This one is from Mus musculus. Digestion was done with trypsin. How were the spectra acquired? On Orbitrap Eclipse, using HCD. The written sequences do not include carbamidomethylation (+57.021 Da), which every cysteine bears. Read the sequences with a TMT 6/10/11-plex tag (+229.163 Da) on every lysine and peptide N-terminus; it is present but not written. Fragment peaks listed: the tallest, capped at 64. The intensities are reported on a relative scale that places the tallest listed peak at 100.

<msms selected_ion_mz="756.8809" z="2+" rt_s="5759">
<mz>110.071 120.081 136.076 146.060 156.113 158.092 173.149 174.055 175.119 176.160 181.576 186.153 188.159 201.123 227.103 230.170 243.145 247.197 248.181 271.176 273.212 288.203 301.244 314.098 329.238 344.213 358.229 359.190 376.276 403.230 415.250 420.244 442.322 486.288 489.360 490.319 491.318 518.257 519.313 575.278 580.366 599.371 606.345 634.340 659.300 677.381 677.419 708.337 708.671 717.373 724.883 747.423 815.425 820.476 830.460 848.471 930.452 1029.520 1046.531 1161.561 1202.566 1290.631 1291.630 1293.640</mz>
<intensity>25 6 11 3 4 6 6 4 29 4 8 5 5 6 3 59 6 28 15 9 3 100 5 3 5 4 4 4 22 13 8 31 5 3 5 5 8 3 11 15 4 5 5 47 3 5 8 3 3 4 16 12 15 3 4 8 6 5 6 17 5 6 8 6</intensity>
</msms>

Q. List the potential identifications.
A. W(kyn)VDLTM(ox)DDIR
ID confidence: 90%
Close rivals: none in contention

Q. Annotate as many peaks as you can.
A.
158.092 → y1-NH3
175.119 → y1
230.170 → whole tag
271.176 → y2-NH3
288.203 → y2
403.230 → y3
420.244 → b1
491.318 → a2
518.257 → y4
519.313 → b2
606.345 → a3
634.340 → b3
724.883 → p-CH4SO^2
747.423 → b4
815.425 → y7-CH4SO
820.476 → a5
830.460 → b5-H2O
848.471 → b5
930.452 → y8-CH4SO
1029.520 → y9-CH4SO
1046.531 → b7-CH4SO
1161.561 → b8-CH4SO

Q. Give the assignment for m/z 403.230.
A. m/z 403.230 is assigned as y3, that is, the last 3 residues (DIR), charge 1+.

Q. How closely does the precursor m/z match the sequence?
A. The calculated m/z is 756.8819, so the error is -1.3 ppm.

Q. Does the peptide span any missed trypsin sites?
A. None present.

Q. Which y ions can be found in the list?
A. y1, y2, y3 and y4.